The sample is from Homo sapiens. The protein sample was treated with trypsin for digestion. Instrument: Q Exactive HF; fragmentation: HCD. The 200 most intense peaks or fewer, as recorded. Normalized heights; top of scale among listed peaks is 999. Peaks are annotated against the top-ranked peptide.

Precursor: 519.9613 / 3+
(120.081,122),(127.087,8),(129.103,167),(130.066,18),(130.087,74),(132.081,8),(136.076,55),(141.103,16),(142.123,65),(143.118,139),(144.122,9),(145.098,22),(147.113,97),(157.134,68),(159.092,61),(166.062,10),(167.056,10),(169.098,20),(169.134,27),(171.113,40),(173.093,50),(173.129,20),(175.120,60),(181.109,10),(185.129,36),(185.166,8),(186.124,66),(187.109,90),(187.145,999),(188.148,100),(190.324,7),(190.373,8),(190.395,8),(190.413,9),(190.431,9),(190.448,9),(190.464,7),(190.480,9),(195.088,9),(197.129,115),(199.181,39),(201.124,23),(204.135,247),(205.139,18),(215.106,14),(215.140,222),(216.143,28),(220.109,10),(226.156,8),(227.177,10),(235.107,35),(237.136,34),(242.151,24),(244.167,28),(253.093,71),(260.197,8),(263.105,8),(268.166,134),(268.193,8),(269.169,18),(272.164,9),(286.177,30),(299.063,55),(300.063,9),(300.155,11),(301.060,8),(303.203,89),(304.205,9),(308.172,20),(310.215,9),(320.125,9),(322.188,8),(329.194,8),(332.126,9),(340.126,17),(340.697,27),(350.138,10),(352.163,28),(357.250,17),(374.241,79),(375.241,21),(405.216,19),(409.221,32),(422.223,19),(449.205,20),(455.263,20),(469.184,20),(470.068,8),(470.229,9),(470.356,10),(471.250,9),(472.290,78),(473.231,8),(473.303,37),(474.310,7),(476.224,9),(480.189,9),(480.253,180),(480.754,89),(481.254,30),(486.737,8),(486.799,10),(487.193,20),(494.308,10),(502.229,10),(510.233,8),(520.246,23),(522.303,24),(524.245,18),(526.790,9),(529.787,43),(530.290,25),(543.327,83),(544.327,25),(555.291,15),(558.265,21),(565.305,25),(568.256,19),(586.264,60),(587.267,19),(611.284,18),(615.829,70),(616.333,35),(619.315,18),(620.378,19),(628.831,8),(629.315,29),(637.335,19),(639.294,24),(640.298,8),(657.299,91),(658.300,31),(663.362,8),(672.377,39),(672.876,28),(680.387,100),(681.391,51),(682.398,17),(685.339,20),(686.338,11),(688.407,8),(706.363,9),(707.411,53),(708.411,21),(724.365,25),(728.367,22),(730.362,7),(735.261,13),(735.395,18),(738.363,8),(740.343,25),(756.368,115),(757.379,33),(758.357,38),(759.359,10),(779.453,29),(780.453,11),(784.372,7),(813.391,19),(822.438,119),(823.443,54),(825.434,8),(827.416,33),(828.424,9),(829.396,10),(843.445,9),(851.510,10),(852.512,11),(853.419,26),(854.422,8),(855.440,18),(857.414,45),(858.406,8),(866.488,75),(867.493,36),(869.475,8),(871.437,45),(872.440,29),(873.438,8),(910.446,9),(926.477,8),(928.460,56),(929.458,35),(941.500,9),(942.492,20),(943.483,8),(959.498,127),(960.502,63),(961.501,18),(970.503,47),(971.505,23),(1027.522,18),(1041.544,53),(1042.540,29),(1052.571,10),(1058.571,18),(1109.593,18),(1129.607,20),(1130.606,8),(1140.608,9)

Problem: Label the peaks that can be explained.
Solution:
mz,ion
147.113,y1
204.135,y2
303.203,y3
374.241,y4
620.378,y6
707.411,y7
822.438,y8
959.498,y9
480.253,y9++
1058.571,y10
529.787,y10++
1129.607,y11
565.305,y11++
615.829,y12++
672.377,y13++
215.140,b2
129.103,y1-H2O
130.087,y1-NH3
186.124,y2-H2O
187.109,y2-NH3
286.177,y3-NH3
471.250,y9-H2O++
1041.544,y10-NH3
663.362,y13-H2O++
197.129,b2-H2O
310.215,b3-H2O
187.145,a2
143.118,internal AV-CO
145.098,internal TA-CO
171.113,internal AV
173.093,internal TA
199.181,internal LI-CO
227.177,internal LI
235.107,internal SF
237.136,internal VH
253.093,internal HD
272.164,internal TAV
308.172,internal AVH
332.126,internal DSF-H2O
340.126,internal HDS
350.138,internal DSF
352.163,internal VHD
405.216,internal SFVA
409.221,internal TAVH
449.205,internal DSFV
487.193,internal HDSF
120.081,imm F
144.122,internal AV-CO isotope
188.148,a2 isotope
205.139,y2 isotope
216.143,b2 isotope
304.205,y3 isotope
375.241,y4 isotope
480.754,y9++ isotope
481.254,y9++ 2nd isotope
530.290,y10++ isotope
616.333,y12++ isotope
672.876,y13++ isotope
708.411,y7 isotope
823.443,y8 isotope
960.502,y9 isotope
961.501,y9 2nd isotope
1042.540,y10-NH3 isotope
1130.606,y11 isotope

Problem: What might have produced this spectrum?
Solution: TLITAVHDSFVAVGK
ID confidence: very strong, 99%

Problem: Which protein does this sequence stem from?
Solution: Telomere-associated protein RIF1 (RIF1, Q5UIP0), residues 477 to 491.